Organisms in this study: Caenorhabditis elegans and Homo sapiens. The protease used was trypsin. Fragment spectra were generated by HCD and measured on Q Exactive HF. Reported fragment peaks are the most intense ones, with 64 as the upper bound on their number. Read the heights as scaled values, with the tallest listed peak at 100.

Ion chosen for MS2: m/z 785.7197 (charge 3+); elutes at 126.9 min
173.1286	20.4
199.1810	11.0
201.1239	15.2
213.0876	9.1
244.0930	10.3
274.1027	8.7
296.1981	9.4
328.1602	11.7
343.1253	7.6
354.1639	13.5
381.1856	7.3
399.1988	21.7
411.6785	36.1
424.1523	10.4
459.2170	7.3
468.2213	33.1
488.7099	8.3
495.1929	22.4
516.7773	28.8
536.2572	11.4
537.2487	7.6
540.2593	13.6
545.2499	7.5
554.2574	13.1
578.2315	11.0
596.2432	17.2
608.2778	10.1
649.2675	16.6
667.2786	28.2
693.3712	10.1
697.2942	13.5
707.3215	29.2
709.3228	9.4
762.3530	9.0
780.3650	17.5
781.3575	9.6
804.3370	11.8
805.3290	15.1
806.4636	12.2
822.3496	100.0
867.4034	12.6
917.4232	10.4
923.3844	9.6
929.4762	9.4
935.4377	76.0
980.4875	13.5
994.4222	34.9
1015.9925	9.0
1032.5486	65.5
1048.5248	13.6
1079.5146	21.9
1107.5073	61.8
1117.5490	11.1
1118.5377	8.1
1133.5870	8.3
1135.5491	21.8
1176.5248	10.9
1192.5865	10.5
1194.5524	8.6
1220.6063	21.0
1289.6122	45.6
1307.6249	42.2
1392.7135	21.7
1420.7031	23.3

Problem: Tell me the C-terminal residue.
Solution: Histidine, H.

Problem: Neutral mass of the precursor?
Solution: Evaluating 3 × (m/z − 1.00728) gives 2354.137 Da.

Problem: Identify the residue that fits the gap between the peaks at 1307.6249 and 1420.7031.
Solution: Peak-to-peak difference 113.0782; matches leucine or isoleucine (L/I), residue mass 113.0841.

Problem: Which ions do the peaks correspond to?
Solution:
| m/z | ion |
|---|---|
| 328.1602 | y3 +TAH |
| 399.1988 | y4 +A |
| 536.2572 | y5 +H |
| 707.3215 | y7 +GN |
| 354.1639 | y7++ |
| 822.3496 | y8 +N[Deamidated] |
| 411.6785 | y8++ |
| 935.4377 | y9 +I |
| 468.2213 | y9++ |
| 1048.5248 | y10 +I |
| 1135.5491 | y11 +S |
| 274.1027 | b3 +GDT |
| 923.3844 | b9 |
| 994.4222 | b10 +A |
| 1107.5073 | b11 +L |
| 554.2574 | b11++ |
| 1307.6249 | b13 +LS |
| 1420.7031 | b14 +I |
| 381.1856 | y4-H2O |
| 804.3370 | y8-H2O |
| 805.3290 | y8-NH3 |
| 917.4232 | y9-H2O |
| 459.2170 | y9-H2O++ |
| 1117.5490 | y11-H2O |
| 343.1253 | b4-H2O |
| 488.7099 | b10-H2O++ |
| 545.2499 | b11-H2O++ |
| 1289.6122 | b13-H2O |
| 1079.5146 | a11 |
| 1392.7135 | a14 |
| 173.1286 | int LS-CO |
| 201.1239 | int LS |

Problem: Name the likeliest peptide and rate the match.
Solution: GDTSGAYRDALLSIIN[Deamidated]GNHATAH - secure